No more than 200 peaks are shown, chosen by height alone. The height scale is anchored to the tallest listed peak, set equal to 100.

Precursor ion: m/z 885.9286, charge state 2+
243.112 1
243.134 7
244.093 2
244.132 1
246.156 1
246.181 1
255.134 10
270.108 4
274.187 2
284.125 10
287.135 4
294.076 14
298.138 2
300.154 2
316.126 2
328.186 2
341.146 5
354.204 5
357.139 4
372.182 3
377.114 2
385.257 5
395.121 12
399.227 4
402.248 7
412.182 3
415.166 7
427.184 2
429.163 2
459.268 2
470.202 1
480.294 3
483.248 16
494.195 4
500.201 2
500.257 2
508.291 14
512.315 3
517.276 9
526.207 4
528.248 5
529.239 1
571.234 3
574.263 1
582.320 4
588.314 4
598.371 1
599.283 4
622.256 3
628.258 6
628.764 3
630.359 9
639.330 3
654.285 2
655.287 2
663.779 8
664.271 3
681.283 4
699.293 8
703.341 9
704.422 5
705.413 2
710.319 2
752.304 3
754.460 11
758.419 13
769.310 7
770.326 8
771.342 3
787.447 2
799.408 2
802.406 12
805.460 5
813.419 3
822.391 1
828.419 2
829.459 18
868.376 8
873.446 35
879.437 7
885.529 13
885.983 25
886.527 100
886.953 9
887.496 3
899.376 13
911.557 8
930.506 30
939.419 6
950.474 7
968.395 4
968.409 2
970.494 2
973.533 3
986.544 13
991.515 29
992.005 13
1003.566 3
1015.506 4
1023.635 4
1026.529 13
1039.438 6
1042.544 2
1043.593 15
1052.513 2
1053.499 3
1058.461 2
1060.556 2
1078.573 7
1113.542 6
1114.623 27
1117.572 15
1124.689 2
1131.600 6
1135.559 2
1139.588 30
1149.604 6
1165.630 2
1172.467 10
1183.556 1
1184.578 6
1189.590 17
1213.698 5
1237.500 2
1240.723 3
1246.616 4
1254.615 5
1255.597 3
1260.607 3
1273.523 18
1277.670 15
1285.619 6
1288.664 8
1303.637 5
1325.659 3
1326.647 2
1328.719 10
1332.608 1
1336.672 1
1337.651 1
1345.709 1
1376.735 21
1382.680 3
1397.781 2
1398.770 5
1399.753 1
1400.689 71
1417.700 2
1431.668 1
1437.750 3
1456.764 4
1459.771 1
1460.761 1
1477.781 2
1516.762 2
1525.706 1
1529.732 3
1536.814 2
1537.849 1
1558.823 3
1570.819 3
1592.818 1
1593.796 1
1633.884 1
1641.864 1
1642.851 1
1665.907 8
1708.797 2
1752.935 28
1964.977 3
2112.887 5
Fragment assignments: y2 294.08, y3-H2O 377.11, y3 395.12, a5 480.29, y4 494.20, b5 508.29, y5 622.26, b12++ 639.33, b7 704.42, b8-H2O 787.45, b8 805.46, b9-H2O 973.53, b10-H2O 1060.56, b10 1078.57, b11-H2O 1131.60, b11 1149.60, b12 1277.67, b13 1376.74, b14-H2O 1459.77, b14 1477.78, b15 1592.82
Putative peptide: GLSHLPVTWSAQVTDC(+57.02)
Reliability: probable
Modifications: carbamidomethylation on C16
Chemical formula: C77H119N21O25S
Monoisotopic mass: 1769.8407 Da
Precursor mass error: +1.1 ppm
Share of listed intensity explained: 11%
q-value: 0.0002
From protein: Cytochrome P450 107B1 (SRIMR7_06490, A0ABY3YUS8)
Location: 380-395
Organism: Streptomyces rimosus
Neutral mass: 1769.843 Da
Order not shown by the fragments: G1-L5, P6-V7, W9-S10

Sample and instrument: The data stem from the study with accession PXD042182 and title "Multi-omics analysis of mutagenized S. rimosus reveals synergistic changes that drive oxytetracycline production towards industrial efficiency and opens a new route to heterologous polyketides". Material from Streptomyces rimosus subsp. rimosus was analysed. The protease here was trypsin. The instrument in this experiment was Q Exactive HF. The software merged each recognised isotope cluster into one peak at charge 1.